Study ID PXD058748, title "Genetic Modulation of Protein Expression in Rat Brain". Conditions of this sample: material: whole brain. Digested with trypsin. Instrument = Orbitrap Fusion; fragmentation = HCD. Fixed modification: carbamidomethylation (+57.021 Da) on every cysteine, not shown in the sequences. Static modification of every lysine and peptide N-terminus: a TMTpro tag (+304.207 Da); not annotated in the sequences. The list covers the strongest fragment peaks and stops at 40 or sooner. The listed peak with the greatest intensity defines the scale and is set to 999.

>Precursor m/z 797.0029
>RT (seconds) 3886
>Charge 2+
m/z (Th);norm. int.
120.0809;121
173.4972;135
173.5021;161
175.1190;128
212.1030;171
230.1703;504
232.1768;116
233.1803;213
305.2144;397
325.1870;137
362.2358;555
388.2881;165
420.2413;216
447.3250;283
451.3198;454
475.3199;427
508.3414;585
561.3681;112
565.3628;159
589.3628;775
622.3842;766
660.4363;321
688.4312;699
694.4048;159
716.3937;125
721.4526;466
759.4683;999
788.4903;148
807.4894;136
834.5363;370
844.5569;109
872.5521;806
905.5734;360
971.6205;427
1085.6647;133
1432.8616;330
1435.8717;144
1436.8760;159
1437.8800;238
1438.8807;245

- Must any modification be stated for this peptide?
  No, nothing to report.

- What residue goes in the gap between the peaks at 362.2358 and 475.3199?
  The residue mass of leucine or isoleucine (L/I) is 113.0841, which matches the gap of 113.0841.

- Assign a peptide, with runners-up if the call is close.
  GINVALVNGK (confidence 0.99)

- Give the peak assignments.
  - 305.2144: cleaved tag
- 362.2358: b1
- 447.3250: a2
- 451.3198: y1
- 475.3199: b2
- 508.3414: y2
- 561.3681: a3
- 589.3628: b3
- 622.3842: y3
- 660.4363: a4
- 688.4312: b4
- 721.4526: y4
- 759.4683: b5
- 788.4903: precursor-NH3++
- 834.5363: y5
- 844.5569: a6
- 872.5521: b6
- 905.5734: y6
- 971.6205: b7
- 1085.6647: b8

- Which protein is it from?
  Protein FAM3C (Fam3c, Q810F4), residues 103 to 112.